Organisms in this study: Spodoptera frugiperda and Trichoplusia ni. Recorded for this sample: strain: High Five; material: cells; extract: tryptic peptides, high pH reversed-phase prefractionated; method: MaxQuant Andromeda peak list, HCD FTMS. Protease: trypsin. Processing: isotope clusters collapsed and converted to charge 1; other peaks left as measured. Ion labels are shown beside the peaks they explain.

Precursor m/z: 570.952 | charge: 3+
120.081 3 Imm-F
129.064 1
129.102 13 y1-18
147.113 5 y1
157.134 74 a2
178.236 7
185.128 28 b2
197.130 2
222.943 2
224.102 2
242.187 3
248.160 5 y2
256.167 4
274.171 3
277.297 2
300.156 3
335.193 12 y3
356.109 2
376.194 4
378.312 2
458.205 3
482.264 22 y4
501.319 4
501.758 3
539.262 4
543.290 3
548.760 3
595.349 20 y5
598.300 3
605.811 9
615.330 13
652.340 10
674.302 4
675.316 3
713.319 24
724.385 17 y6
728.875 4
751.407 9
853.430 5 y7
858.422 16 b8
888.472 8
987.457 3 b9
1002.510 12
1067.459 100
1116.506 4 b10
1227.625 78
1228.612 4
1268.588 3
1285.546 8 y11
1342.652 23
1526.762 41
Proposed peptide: AIIKDDSDEEIFSTK (0.99)
Mods: none
Theoretical neutral mass: 1709.8360 Da
Matched intensity: 37%
Bond coverage: 9 of 14
Precursor neutral mass: 1709.834 Da